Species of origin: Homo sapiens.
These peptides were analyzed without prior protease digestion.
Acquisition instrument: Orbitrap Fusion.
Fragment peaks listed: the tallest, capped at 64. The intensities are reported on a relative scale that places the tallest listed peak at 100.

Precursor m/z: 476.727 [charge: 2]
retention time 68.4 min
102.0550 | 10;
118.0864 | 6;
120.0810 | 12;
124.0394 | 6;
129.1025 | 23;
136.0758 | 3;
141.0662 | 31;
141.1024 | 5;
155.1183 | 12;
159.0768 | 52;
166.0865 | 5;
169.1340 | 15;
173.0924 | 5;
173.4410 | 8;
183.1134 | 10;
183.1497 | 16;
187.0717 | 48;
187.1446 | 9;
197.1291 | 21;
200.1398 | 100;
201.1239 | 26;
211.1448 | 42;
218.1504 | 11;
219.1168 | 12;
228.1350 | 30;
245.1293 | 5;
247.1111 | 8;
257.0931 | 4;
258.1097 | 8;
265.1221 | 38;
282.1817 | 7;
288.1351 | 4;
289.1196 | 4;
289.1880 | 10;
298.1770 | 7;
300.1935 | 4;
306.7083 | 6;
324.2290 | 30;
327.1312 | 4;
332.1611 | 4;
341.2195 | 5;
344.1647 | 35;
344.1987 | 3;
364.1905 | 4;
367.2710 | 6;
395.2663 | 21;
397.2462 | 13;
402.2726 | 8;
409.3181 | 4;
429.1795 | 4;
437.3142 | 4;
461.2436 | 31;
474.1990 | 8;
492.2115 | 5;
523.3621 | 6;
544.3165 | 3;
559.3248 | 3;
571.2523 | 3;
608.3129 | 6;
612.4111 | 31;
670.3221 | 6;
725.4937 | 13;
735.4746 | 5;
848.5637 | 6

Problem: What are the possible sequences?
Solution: GEASFPVM(+15.99)V
Estimated probability: 99%

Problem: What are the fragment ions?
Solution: {"y1 +V": 118.0864, "y2 +M(+15.99)": 265.1221, "y3 +V": 364.1905, "y4 +P": 461.2436, "y5 +F": 608.3129, "b2 +GE": 187.0717, "b3 +A": 258.1097, "b5 +SF": 492.2115, "y2-CH4SO": 201.1239, "y2-H2O": 247.1111, "y3-CH4SO": 300.1935, "y4-CH4SO": 397.2462, "y5-CH4SO": 544.3165, "b4-H2O": 327.1312, "b5-H2O": 474.1990, "b6-H2O": 571.2523, "b7-H2O": 670.3221, "a2": 159.0768, "internal SFP": 332.1611, "internal PVM(+15.99)": 344.1647, "internal FPV": 344.1987, "immonium E": 102.0550, "immonium F": 120.0810}

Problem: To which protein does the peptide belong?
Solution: TRPM8 channel-associated factor 1 (TCAF1, Q9Y4C2), residues 33 to 41.

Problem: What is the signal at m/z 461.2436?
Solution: m/z 461.2436 represents y4, namely the last 4 residues (PVMV), charge 1+.

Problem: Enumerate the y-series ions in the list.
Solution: y1, y2, y3, y4 and y5.